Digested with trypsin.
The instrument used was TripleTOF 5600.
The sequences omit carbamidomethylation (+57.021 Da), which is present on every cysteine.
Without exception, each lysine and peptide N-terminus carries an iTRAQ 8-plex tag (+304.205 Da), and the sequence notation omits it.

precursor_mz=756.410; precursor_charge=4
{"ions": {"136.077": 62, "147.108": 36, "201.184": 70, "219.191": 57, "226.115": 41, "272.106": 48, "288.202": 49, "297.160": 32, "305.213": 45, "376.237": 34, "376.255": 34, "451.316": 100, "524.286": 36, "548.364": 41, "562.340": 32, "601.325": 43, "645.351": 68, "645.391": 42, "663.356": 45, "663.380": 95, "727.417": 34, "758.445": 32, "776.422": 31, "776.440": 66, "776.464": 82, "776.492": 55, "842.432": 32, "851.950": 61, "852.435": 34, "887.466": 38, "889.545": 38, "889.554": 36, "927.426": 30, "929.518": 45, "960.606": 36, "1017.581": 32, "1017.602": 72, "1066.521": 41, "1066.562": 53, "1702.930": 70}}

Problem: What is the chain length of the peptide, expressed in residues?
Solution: 23 amino acid residues.

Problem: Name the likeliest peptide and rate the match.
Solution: AWTILAGMTAPQAAGVIHSDFEK
Match probability: 99%

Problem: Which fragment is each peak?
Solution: {"305.21": "tag ion", "376.26": "b1", "451.32": "y1", "524.29": "int. PQAAGV", "562.34": "b2", "663.38": "b3", "727.42": "y3", "758.45": "b4-H2O", "776.46": "b4", "851.95": "y13++", "887.47": "y14++", "889.55": "b5", "1017.60": "b7", "1066.56": "y6", "1702.93": "y13"}

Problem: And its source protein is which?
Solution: Obg-like ATPase 1 (Ahy_B03g064756, A0A445A0D4), residues 453 to 475 (not unique: other genes encoding it, 1).